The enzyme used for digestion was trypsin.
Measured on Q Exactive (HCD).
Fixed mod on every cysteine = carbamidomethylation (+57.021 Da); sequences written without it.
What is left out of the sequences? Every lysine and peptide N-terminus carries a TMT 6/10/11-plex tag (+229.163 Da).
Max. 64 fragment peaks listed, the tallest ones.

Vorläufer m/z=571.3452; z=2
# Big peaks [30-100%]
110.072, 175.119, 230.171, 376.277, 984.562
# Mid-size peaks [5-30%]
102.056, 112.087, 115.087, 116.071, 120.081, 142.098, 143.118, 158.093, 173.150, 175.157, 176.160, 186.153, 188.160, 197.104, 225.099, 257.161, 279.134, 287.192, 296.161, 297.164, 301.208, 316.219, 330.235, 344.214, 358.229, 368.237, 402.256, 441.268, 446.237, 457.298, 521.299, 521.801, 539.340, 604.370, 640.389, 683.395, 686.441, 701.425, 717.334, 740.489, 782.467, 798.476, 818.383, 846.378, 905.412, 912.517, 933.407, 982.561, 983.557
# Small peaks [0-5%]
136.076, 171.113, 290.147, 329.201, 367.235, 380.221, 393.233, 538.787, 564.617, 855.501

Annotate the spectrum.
{"376.277": "y1", "604.370": "y3", "701.425": "y4", "798.476": "y5", "855.501": "y6", "287.192": "b1", "344.214": "b2", "441.268": "b3", "316.219": "a2", "230.171": "cleaved tag"}

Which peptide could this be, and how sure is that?
GGPPPMK
Reliability: high, 98%

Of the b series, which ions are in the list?
b1, b2 and b3.

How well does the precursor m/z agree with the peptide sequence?
The expected m/z is 571.3438, making the error +2.4 ppm.